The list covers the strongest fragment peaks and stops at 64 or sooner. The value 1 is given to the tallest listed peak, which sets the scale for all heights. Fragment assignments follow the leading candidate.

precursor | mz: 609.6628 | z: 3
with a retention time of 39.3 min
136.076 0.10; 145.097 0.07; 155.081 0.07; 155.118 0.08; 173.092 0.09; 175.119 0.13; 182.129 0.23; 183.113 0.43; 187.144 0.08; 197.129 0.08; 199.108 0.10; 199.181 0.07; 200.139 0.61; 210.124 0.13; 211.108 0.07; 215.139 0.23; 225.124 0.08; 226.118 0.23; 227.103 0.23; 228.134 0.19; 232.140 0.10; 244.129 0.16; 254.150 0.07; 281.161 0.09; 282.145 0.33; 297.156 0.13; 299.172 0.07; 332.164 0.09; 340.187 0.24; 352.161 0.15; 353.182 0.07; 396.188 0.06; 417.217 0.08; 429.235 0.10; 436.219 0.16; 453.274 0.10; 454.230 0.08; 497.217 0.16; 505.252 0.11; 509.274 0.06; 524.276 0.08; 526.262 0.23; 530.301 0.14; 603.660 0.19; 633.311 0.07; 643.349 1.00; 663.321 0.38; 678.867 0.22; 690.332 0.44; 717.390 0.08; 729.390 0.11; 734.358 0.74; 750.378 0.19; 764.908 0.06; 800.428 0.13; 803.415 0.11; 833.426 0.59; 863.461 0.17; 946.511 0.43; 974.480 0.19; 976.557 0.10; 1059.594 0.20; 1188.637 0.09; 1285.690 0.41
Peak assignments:
  175.119 y1 +R
  526.262 y4 +SYT
  663.321 y5 +H
  332.164 y5 2+
  734.358 y6 +A
  833.426 y7 +V
  417.217 y7 2+
  946.511 y8 +L
  1059.594 y9 +L
  530.301 y9 2+
  1188.637 y10 +E
  1285.690 y11 +P
  643.349 y11 2+
  678.867 y12 2+ +A
  729.390 y13 2+ +T
  764.908 y14 2+ +A
  800.428 y15 2+ +A
  228.134 b2 +QV
  299.172 b3 +A
  210.124 b2-H2O
  211.108 b2-NH3
  281.161 b3-H2O
  282.145 b3-NH3
  353.182 b4-NH3
  454.230 b5-NH3
  750.378 b8-H2O
  863.461 b9-H2O
  200.139 a2
  603.660 precursor-H2O 3+
  145.097 AT-CO internal
  155.081 AT-H2O internal
  173.092 AT internal
  199.108 PE-CO internal
  226.118 AAT-H2O internal
  227.103 PE internal
  244.129 AAT internal
  340.187 PEL internal
  453.274 PELL internal
  136.076 Y immonium
Ranking:
#1 QVAATAPELLVAHSYTR, 99%
Mods: none | Elemental formula: C81H131N23O25 | Calculated mass: 1825.9686 Da | Precursor mass error: -1.1 ppm | Intensity explained: 71% | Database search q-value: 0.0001

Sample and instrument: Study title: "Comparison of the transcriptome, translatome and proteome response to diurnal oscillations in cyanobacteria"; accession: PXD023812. Sample: Synechocystis sp. PCC 6803 substr. GT-I. Conditions of this sample: strain: PCC 6803 substrain GT-I; material: cells; medium: BG-11; setting: turbidostat photobioreactor, artificial day-night light regime, 7% CO2. The digestion used trypsin. The spectra come from Q Exactive HF, and fragmentation was by HCD.